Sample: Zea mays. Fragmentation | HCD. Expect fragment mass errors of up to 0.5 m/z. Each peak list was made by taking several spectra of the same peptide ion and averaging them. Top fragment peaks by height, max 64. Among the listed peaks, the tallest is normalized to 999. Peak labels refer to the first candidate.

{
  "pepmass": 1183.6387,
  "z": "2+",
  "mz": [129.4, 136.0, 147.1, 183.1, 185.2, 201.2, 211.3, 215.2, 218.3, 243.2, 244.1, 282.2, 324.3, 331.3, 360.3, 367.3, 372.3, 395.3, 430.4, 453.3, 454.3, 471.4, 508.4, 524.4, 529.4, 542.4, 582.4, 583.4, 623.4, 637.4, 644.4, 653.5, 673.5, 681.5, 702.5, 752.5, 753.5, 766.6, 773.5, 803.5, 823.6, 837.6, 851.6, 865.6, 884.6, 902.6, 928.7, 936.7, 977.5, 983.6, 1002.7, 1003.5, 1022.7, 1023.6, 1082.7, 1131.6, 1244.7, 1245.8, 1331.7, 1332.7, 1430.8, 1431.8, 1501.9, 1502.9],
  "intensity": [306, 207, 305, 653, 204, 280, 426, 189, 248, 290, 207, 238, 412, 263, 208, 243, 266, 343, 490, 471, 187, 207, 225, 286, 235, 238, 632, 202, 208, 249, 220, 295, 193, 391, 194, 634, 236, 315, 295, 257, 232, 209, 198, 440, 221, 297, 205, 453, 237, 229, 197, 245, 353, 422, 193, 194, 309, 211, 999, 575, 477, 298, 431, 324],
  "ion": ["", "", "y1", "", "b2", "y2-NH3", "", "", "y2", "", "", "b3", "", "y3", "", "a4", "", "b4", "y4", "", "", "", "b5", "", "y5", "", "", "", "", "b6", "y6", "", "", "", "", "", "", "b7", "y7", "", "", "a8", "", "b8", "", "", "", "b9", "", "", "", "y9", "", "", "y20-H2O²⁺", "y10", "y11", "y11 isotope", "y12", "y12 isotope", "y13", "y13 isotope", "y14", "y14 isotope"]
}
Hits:
- LAPILEEVAVSLQDDEDVVIAK - 0.99
Modifications: none | Intensity explained: 48% | Backbone bonds with an ion: 19 of 21